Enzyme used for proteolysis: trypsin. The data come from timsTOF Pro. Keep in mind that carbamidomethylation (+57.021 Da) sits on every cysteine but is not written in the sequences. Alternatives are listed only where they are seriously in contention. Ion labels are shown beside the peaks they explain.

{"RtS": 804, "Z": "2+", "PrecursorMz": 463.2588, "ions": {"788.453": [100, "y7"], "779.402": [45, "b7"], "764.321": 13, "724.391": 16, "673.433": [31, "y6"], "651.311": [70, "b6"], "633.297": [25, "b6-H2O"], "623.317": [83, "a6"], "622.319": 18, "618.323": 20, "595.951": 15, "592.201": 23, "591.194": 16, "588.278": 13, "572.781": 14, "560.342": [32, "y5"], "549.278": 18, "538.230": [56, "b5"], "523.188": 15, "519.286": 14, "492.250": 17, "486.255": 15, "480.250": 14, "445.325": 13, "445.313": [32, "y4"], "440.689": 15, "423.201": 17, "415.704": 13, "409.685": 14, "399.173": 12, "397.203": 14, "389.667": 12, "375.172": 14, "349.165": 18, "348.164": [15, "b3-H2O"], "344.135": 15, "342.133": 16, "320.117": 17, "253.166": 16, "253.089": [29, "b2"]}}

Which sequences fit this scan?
{"HDIDGLKK": "firm"}

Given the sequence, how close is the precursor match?
Using the theoretical m/z of 463.2587, one obtains an error of +0.2 ppm.